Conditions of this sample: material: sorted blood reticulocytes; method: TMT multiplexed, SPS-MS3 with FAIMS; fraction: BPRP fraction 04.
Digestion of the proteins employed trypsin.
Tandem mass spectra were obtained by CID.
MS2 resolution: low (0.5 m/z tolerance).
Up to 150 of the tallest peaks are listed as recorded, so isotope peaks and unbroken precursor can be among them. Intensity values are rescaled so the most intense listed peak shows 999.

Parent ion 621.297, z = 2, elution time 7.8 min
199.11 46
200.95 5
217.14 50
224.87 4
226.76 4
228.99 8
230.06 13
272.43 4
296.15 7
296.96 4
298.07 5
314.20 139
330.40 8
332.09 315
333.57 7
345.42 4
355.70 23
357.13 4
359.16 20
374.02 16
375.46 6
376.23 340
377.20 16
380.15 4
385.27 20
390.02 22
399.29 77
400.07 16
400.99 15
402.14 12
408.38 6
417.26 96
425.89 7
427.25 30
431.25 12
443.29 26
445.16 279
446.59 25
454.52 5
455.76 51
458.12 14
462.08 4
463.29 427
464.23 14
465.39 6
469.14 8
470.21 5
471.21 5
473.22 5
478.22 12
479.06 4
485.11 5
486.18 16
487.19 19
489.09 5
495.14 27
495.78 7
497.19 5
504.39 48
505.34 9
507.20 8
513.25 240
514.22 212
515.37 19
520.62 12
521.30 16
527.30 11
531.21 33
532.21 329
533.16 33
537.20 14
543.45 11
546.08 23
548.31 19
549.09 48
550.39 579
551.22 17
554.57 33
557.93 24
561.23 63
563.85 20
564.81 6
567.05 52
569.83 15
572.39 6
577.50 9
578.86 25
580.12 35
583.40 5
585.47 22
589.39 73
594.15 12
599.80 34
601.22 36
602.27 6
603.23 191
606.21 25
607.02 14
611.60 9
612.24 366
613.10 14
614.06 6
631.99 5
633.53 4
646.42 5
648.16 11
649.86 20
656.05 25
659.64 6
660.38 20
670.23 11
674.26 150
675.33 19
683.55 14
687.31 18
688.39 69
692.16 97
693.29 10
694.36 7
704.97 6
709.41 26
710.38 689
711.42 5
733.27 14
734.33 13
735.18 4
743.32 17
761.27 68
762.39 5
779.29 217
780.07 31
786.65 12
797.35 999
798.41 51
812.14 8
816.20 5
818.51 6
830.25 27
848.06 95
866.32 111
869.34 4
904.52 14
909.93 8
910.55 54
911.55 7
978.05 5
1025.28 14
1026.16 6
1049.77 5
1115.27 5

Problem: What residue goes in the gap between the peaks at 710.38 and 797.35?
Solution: It works out to 86.97, which fits serine (S) (residue mass 87.03).

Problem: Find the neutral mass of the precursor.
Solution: M = (m/z − 1.00728) × 2 = 1240.579 Da.

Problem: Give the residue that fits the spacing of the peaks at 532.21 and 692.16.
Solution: The separation is 159.95, consistent with cysteine (C) with carbamidomethylation at residue mass 160.03.

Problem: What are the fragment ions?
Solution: [(797.35, "y5"), (710.38, "y4"), (550.39, "y3"), (463.29, "y2"), (612.24, "precursor-H2O^2+"), (376.23, "y1"), (532.21, "b5"), (332.09, "b3"), (445.16, "b4"), (513.25, "y7^2+"), (779.29, "b7"), (674.26, "b6-H2O"), (314.20, "b3-H2O"), (866.32, "b8"), (692.16, "b6"), (417.26, "a4"), (399.29, "y5^2+"), (761.27, "b7-H2O"), (910.55, "y6"), (798.41, "y5 M+1"), (455.76, "y6^2+"), (217.14, "b2"), (199.11, "b2-H2O"), (533.16, "b5 M+1"), (427.25, "b4-H2O"), (355.70, "y4^2+"), (563.85, "y8^2+"), (675.33, "b6-H2O M+1"), (551.22, "y3 M+1"), (377.20, "y1 M+1"), (464.23, "y2 M+1"), (693.29, "b6 M+1"), (911.55, "y6 M+1"), (762.39, "b7-H2O M+1"), (711.42, "y4 M+1")]

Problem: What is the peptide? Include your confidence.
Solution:
#1 DTDLSC(cam)SSK(tmt) 0.99

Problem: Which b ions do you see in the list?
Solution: b2, b3, b4, b5, b6, b7 and b8.